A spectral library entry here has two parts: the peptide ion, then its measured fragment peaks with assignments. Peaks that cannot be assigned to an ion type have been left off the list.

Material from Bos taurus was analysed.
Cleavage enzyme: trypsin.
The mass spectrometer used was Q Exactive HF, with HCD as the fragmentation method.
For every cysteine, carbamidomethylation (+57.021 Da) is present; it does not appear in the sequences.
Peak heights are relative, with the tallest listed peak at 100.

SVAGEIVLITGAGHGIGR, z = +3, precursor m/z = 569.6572
159.11 ... 100 "a2" | 825.43 ... 57 "y9" | 938.51 ... 35 "y10" | 187.11 ... 35 "b2" | 1051.60 ... 29 "y11" | 724.38 ... 26 "y8" |
258.11 ... 21 "int(AGE)" | 213.16 ... 15 "int(IV)" | 1150.67 ... 10 "y12" | 185.16 ... 10 "int(IV-CO)" | 300.16 ... 10 "int(GEI)" | 413.22 ... 10 "y9++" |
596.33 ... 9 "y6" | 175.12 ... 8 "y1" | 526.30 ... 8 "y11++" | 343.20 ... 6 "int(ITGA)" | 110.07 ... 6 "imm H" | 469.76 ... 6 "y10++" |
402.25 ... 6 "y4" | 243.13 ... 6 "int(EI)" | 667.36 ... 6 "y7" | 215.14 ... 6 "int(IT)" | 326.24 ... 6 "int(IVL)" | 258.15 ... 5 "b3" |
399.22 ... 5 "int(GEIV)" | 575.84 ... 5 "y12++" | 539.30 ... 5 "y5" | 197.13 ... 4 "int(IT-H2O)" | 232.14 ... 4 "y2" | 357.18 ... 3 "int(VAGE)" |
129.06 ... 3 "int(AG)" | 656.36 ... 3 "b7"
Estimated confidence: 0.99

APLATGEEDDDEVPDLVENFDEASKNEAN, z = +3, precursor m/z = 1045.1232
1342.56 ... 100 "b13" | 1243.50 ... 87 "b12" | 213.09 ... 83 "int(PD)" | 326.17 ... 64 "int(EVP)" | 1114.44 ... 32 "b11" | 1324.55 ... 29 "b13-H2O" |
977.42 ... 28 "y9" | 133.06 ... 27 "y1" | 662.31 ... 26 "y6" | 120.08 ... 24 "imm F" | 1367.57 ... 22 "y12" | 1579.74 ... 21 "y14" |
204.10 ... 21 "y2" | 554.28 ... 21 "int(PDLVE)" | 733.35 ... 21 "y7" | 425.24 ... 20 "int(VPDL)" | 1238.54 ... 20 "y11" | 1225.49 ... 19 "b12-H2O" |
1554.64 ... 18 "b15" | 575.28 ... 18 "y5" | 187.07 ... 18 "y2-NH3" | 769.37 ... 18 "b8" | 244.09 ... 17 "int(EN)" | 640.33 ... 15 "b7" |
1350.54 ... 15 "y12-NH3" | 999.41 ... 14 "b10" | 1124.49 ... 14 "y10" | 282.18 ... 14 "b3" | 884.40 ... 12 "b9" | 896.41 ... 12 "y16++" |
862.40 ... 12 "y8" | 1667.75 ... 12 "b16" | 1314.56 ... 12 "a13" | 845.36 ... 12 "y8-NH3" | 353.22 ... 11 "b4" | 1791.84 ... 11 "y16"
Estimated confidence: 0.99